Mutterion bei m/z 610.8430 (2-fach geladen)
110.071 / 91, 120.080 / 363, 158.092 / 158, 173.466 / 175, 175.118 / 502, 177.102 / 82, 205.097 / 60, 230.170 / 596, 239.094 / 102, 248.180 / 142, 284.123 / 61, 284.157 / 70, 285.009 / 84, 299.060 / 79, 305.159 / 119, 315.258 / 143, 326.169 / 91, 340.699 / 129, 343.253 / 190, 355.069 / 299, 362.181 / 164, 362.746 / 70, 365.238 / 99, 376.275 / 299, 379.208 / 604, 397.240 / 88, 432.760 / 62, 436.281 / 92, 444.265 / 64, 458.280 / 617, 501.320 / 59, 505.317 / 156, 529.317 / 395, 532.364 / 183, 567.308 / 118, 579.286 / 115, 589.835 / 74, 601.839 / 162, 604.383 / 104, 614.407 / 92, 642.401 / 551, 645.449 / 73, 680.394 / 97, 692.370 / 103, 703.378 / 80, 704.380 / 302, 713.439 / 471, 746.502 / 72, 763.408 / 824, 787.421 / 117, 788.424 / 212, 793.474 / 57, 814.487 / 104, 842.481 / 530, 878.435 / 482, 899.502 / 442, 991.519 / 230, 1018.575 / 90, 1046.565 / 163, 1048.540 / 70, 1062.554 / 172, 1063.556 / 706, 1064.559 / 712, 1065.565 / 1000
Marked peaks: 763.408 y7 | 458.280 b2 | 379.208 y3 | 230.170 cleaved tag | 642.401 b4 | 842.481 b6 | 175.118 y1 | 878.435 y8 | 713.439 b5 | 899.502 b7 | 529.317 b3 | 120.080 imm(F) | 343.253 b1 | 362.181 y3-NH3 | 1046.565 b8 | 601.839 parent-H2O²⁺ | 158.092 y1-NH3 | 315.258 a1 | 305.159 y2-NH3 | 579.286 y5 | 814.487 a6 | 692.370 y6 | 614.407 a4 | 1018.575 a8 | 177.102 internal GF-CO | 205.097 internal GF | 501.320 a3
Peptide: (tmt)-LDAIAEGFR
Estimated confidence: very strong
Alternative assignments: nothing close
PTMs: a TMT 6/10/11-plex tag on the N-terminus
Share of listed intensity explained: 55%
Bond coverage: 8 of 8
Protein: Putative TATA binding protein interacting protein (CTHT_0027780, G0S784)
Protein positions: 1255-1263
Species: Chaetomium thermophilum
Observed mass: 1219.671 Da
Order taken from the database: none

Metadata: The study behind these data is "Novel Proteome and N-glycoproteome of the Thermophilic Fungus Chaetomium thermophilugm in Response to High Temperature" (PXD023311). This one is from Thermochaetoides thermophila. Experimental condition: strain: CGMCC 3.17990; material: mycelium; medium: CCM medium; time: 3 days growth; temperature: 30, 50 and 55 °C mixed in one TMT set; fraction: 6. Digest: trypsin. The peptide ions were fragmented by HCD; the mass spectrometer was Q Exactive Plus.